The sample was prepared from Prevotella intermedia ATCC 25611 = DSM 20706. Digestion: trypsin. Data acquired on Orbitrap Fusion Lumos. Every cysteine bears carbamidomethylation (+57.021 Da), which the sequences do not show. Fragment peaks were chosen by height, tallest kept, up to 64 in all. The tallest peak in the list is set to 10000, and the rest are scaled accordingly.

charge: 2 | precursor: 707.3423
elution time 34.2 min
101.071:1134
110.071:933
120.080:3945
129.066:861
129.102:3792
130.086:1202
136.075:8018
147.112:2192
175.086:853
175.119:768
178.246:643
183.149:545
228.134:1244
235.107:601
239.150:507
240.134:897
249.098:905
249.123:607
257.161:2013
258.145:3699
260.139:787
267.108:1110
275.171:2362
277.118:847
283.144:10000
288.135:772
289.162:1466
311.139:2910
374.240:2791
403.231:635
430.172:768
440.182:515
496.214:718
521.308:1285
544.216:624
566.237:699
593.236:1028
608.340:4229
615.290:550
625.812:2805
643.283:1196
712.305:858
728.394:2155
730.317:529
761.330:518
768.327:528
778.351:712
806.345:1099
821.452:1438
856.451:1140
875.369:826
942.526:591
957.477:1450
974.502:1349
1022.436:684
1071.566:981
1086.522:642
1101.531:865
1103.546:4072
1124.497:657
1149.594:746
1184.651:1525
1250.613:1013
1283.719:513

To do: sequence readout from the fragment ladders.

The precursor appears at m/z 707.3423 with charge 2+; its neutral mass is 1412.670 Da.

y series, C-terminal end first, starting from the mass of water plus a proton (19.018):
y1 147.112: +128.094 = K
y2 275.171: +128.059 = Q
y3 374.240: +99.069 = V
y4 521.308: +147.068 = F
y5 608.340: +87.032 = S
y7 821.452: +213.112 = a gap that fits G + R, or N + V (order open)
y8 974.502: +153.050 = H(+15.99)
y9 1103.546: +129.044 = E
y10 1250.613: +147.067 = F
How far from the last y ion to MH+? 163.06 = Y

b ions: N-terminus first, starting mass one proton (1.007):
b2 311.139: +310.132 = a gap that fits F + Y (order open)
b3 440.182: +129.043 = E
b4 593.236: +153.054 = H(+15.99)
b6 806.345: +213.109 = a gap that fits G + R, or N + V (order open)

Reading, N- to C-terminus: YFEH[+15.9949]<gap 213.109>SFVQK (unresolved stretches are given as masses).

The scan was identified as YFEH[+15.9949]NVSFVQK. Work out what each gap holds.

Gap 213.109 -> NV (213.111)
Peptide mass: 1412.672 Da (calculated).

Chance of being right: 0.90
Marked peaks: 101.071 = immonium Q | 110.071 = immonium H | 120.080 = immonium F | 129.102 = y1-H2O | 130.086 = y1-NH3 | 136.075 = immonium Y | 147.112 = y1 | 228.134 = internal VQ | 235.107 = internal SF | 249.123 = internal FE-CO | 257.161 = y2-H2O | 258.145 = y2-NH3 | 275.171 = y2 | 277.118 = internal FE | 283.144 = a2 | 311.139 = b2 | 374.240 = y3 | 430.172 = internal FEH[+15.9949] | 440.182 = b3 | 496.214 = internal EH[+15.9949]NV | 521.308 = y4 | 544.216 = internal FEH[+15.9949]N | 593.236 = b4 | 608.340 = y5 | 625.812 = y10^2 | 778.351 = a6 | 806.345 = b6 | 821.452 = y7 | 875.369 = b7-H2O | 957.477 = y8-NH3 | 974.502 = y8 | 1022.436 = b8-H2O | 1086.522 = y9-NH3 | 1103.546 = y9 | 1250.613 = y10